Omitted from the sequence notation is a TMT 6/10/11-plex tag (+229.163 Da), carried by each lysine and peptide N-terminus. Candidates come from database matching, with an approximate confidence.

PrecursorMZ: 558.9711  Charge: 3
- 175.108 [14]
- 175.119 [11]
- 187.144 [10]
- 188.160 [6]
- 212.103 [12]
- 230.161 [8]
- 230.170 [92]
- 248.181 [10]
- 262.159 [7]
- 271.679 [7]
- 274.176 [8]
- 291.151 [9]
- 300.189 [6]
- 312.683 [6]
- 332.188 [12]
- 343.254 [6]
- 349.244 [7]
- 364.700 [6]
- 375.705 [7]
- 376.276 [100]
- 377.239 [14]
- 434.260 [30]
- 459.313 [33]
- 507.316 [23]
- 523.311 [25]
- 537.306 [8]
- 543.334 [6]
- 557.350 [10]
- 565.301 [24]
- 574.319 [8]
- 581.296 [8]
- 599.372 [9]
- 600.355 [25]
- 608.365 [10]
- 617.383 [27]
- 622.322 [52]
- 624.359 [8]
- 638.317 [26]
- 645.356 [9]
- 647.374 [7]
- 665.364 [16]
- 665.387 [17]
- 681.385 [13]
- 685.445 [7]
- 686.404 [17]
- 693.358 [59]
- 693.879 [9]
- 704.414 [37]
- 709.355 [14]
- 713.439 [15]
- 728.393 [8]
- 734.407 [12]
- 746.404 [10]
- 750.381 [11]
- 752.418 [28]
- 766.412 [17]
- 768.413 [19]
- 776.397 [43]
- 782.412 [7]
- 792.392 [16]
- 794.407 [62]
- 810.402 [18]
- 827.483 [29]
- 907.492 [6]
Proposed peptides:
1) FGMGATLSGTM[+15.9949]K 60%
2) FGM[+15.9949]GATLSGTMK 40%
These differ only in where the modification sits.
Observed mass: 1673.891 Da
Ion assignments (first sequence):
  230.161 y2-64^2
  230.170 intact tag
  262.159 y2^2
  312.683 y3^2
  332.188 y4-18^2
  349.244 a1
  375.705 y5-18^2
  376.276 y1
  377.239 b1
  434.260 b2
  459.313 y2-64
  523.311 y2
  537.306 a3
  565.301 b3
  617.383 y4-64
  622.322 b4
  624.359 y3
  665.364 a5
  681.385 y4
  693.358 b5
  704.414 y5-64
  766.412 a6
  768.413 y5
  776.397 b6-18
  794.407 b6
  907.492 b7

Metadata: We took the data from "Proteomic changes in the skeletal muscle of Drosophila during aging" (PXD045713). Source species: Drosophila melanogaster. Experimental condition: run type: fraction series; strain: w1118; material: thorax (skeletal muscle), male; mixed conditions: age 1 week and 8 weeks; fraction: 15. Digest: trypsin. Setup: Orbitrap Fusion, HCD.